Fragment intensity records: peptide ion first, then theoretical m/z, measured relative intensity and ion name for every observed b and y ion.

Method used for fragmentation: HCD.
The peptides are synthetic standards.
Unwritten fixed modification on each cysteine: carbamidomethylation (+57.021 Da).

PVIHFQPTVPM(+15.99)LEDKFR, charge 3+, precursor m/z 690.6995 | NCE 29
175.119, 16.9 = y1;
197.128, 19.0 = b2;
310.213, 6.8 = b3;
322.187, 4.3 = y2;
361.703, 5.7 = b6^2+;
447.271, 6.8 = b4;
450.282, 9.4 = y3;
460.753, 18.1 = b8^2+;
526.266, 100.0 = y8^2+;
565.309, 10.9 = y4;
594.340, 11.1 = b5;
626.324, 4.4 = y10^2+;
674.850, 15.3 = y11^2+;
722.398, 33.5 = b6;
738.879, 4.5 = y12^2+;
753.395, 8.5 = b13^2+;
807.436, 21.5 = y6;
812.414, 7.8 = y13^2+;
880.943, 4.1 = y14^2+;
920.499, 14.7 = b8;
954.471, 7.7 = y7;
987.019, 5.3 = y16^2+;
1019.567, 20.0 = b9;
1051.524, 49.2 = y8

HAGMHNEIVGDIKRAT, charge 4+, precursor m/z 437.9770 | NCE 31
120.066, 13.6 = y1;
209.103, 12.8 = b2;
238.153, 5.7 = y4^2+;
266.125, 6.1 = b3;
267.616, 16.2 = b5^2+;
294.695, 100.0 = y5^2+;
324.637, 23.3 = b6^2+;
347.204, 18.0 = y3;
352.208, 3.2 = y6^2+;
380.719, 7.5 = y7^2+;
389.158, 93.8 = b7^2+;
397.165, 20.3 = b4;
430.253, 13.3 = y8^2+;
445.701, 34.7 = b8^2+;
451.581, 5.0 = y12^3+;
475.299, 58.9 = y4;
486.795, 4.7 = y9^2+;
495.235, 8.7 = b9^2+;
514.268, 4.9 = y14^3+;
523.745, 1.9 = b10^2+;
534.224, 8.7 = b5;
537.947, 6.7 = y15^3+;
551.317, 4.3 = y10^2+;
581.259, 18.2 = b11^2+;
588.383, 9.0 = y5;
608.338, 6.9 = y11^2+;
676.868, 3.0 = y12^2+;
703.410, 3.6 = y6;
760.431, 20.2 = y7;
859.500, 9.7 = y8;
890.394, 4.1 = b8

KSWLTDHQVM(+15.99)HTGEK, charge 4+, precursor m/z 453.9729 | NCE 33
147.113, 71.9 = y1;
216.134, 12.0 = b2;
217.616, 3.9 = y4^2+;
276.155, 11.3 = y2;
286.145, 10.3 = y5^2+;
333.177, 48.7 = y3;
359.663, 3.6 = y6^2+;
361.506, 10.3 = y9^3+;
366.190, 4.4 = b6^2+;
402.214, 9.1 = b3;
434.225, 100.0 = y4;
434.719, 13.8 = b7^2+;
471.226, 6.7 = y12^3+;
473.227, 5.0 = y8^2+;
494.238, 5.0 = b12^3+;
498.749, 25.0 = b8^2+;
515.298, 9.5 = b4;
533.252, 13.6 = y13^3+;
541.756, 35.1 = y9^2+;
548.283, 13.3 = b9^2+;
556.260, 8.0 = b14^3+;
562.263, 10.7 = y14^3+;
571.283, 42.3 = y5;
599.269, 14.1 = y10^2+;
616.345, 3.9 = b5;
621.800, 7.4 = b10^2+;
649.793, 42.6 = y11^2+;
690.330, 5.5 = b11^2+;
706.335, 60.6 = y12^2+;
718.319, 16.4 = y6;
731.372, 19.8 = b6;
799.375, 9.0 = y13^2+;
817.387, 14.2 = y7;
868.431, 10.7 = b7;
945.446, 9.2 = y8

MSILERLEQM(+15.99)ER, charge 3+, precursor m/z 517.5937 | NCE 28
175.119, 1.5 = y1;
219.080, 10.2 = b2;
304.162, 0.5 = y2;
332.164, 2.1 = b3;
365.699, 0.3 = b6^2+;
451.197, 0.3 = y3;
489.245, 3.3 = y7^2+;
553.767, 16.0 = y8^2+;
579.255, 1.0 = y4;
610.309, 49.4 = y9^2+;
666.851, 53.6 = y10^2+;
708.298, 0.8 = y5;
710.367, 100.0 = y11^2+;
730.392, 0.4 = b6;
821.382, 1.3 = y6;
843.476, 0.2 = b7;
972.518, 0.3 = b8

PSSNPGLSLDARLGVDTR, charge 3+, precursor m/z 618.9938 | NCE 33
175.119, 4.4 = y1;
185.092, 12.4 = b2;
272.124, 4.4 = b3;
276.167, 100.0 = y2;
386.167, 11.4 = b4;
391.194, 0.7 = y3;
408.738, 0.3 = y7^2+;
444.257, 27.3 = y8^2+;
483.220, 0.9 = b5;
490.262, 0.4 = y4;
501.770, 1.2 = y9^2+;
540.241, 0.5 = b6;
547.283, 1.8 = y5;
558.312, 1.5 = y10^2+;
601.828, 6.5 = y11^2+;
653.325, 1.1 = b7;
654.849, 0.3 = b13^2+;
658.370, 3.2 = y12^2+;
660.367, 2.0 = y6;
683.360, 0.3 = b14^2+;
686.881, 8.9 = y13^2+;
735.407, 56.3 = y14^2+;
790.407, 4.3 = b16^2+;
792.429, 7.8 = y15^2+;
835.945, 20.3 = y16^2+;
840.931, 0.4 = b17^2+;
853.441, 0.4 = b9;
879.461, 24.6 = y17^2+;
887.506, 3.1 = y8;
968.468, 2.1 = b10;
1002.533, 0.2 = y9;
1308.691, 2.1 = b13;
1464.781, 0.4 = b15

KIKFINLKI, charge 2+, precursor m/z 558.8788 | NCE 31
132.102, 20.4 = y1;
242.186, 33.9 = b2;
260.197, 74.8 = y2;
438.289, 27.8 = y7^2+;
493.331, 22.7 = b8^2+;
630.434, 23.3 = b5;
744.477, 62.6 = b6;
747.476, 35.9 = y6;
857.561, 100.0 = b7;
875.571, 91.4 = y7;
988.655, 51.4 = y8

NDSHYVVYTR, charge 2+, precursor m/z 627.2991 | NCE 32
175.119, 11.9 = y1;
230.077, 16.5 = b2;
276.167, 6.2 = y2;
317.109, 3.5 = b3;
439.230, 20.4 = y3;
454.168, 20.9 = b4;
469.248, 35.4 = y7^2+;
512.764, 30.5 = y8^2+;
538.298, 34.2 = y4;
570.278, 10.8 = y9^2+;
617.231, 15.6 = b5;
637.367, 66.7 = y5;
716.300, 9.0 = b6;
800.430, 100.0 = y6;
815.368, 5.3 = b7;
937.489, 21.4 = y7;
978.432, 1.5 = b8;
1024.521, 10.6 = y8;
1079.479, 0.4 = b9;
1139.548, 1.3 = y9

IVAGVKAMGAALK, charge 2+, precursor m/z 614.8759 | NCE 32
147.113, 100.0 = y1;
213.160, 55.0 = b2;
260.197, 22.5 = y2;
341.218, 20.9 = b4;
459.293, 5.9 = y5;
473.281, 19.2 = y10^2+;
508.800, 86.5 = y11^2+;
558.334, 58.1 = y12^2+;
590.333, 22.8 = y6;
661.370, 35.2 = y7;
789.465, 41.4 = y8;
945.555, 27.4 = y10;
969.555, 22.6 = b11;
1016.592, 85.7 = y11

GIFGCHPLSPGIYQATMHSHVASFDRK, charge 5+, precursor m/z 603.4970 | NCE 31
147.113, 10.9 = y1;
171.113, 45.8 = b2;
303.214, 23.5 = y2;
318.181, 3.4 = b3;
326.674, 3.5 = y5^2+;
411.727, 3.5 = y7^2+;
418.241, 2.8 = y3;
480.257, 3.7 = y8^2+;
496.246, 6.2 = y13^3+;
523.773, 6.3 = y9^2+;
533.761, 18.9 = b10^2+;
538.932, 3.1 = y14^3+;
562.271, 2.9 = b11^2+;
565.309, 7.2 = y4;
592.302, 24.1 = y10^2+;
593.286, 21.1 = y15^3+;
630.981, 2.9 = y16^3+;
652.341, 24.0 = y5;
657.822, 12.2 = y11^2+;
682.339, 23.4 = y18^3+;
708.346, 47.6 = y12^2+;
711.350, 5.5 = y19^3+;
723.378, 44.9 = y6;
743.865, 100.0 = y13^2+;
764.366, 5.7 = b21^3+;
799.893, 34.4 = b15^2+;
807.894, 39.9 = y14^2+;
822.447, 13.9 = y7;
880.425, 9.7 = y23^3+;
889.426, 53.1 = y15^2+;
959.506, 9.1 = y8;
974.478, 8.4 = y17^2+;
1023.005, 7.3 = y18^2+;
1046.538, 10.5 = y9;
1066.514, 40.9 = b10;
1066.521, 40.9 = y19^2+;
1123.535, 4.1 = b11;
1183.597, 6.4 = y10

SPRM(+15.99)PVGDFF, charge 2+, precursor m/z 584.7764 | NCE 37
166.086, 88.2 = y1;
185.092, 4.3 = b2;
293.144, 7.4 = b5^2+;
313.155, 40.1 = y2;
341.193, 19.4 = b3;
342.679, 4.0 = b6^2+;
371.189, 2.0 = b7^2+;
428.703, 12.3 = b8^2+;
488.229, 46.4 = b4;
585.281, 2.8 = b5;
681.324, 2.6 = y6;
684.350, 21.9 = b6;
741.371, 13.3 = b7;
856.398, 100.0 = b8;
1003.467, 8.2 = b9

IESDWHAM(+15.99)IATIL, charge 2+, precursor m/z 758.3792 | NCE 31
132.102, 20.0 = y1;
243.134, 100.0 = b2;
245.186, 85.0 = y2;
330.166, 6.2 = b3;
346.234, 5.8 = y3;
445.193, 6.6 = b4;
493.705, 55.4 = b8^2+;
550.247, 35.4 = b9^2+;
585.766, 20.4 = b10^2+;
636.290, 17.5 = b11^2+;
768.331, 25.9 = b6;
839.368, 36.0 = b7;
986.404, 83.8 = b8;
1099.488, 41.6 = b9;
1170.525, 45.2 = b10;
1271.573, 44.7 = b11;
1273.625, 4.3 = y11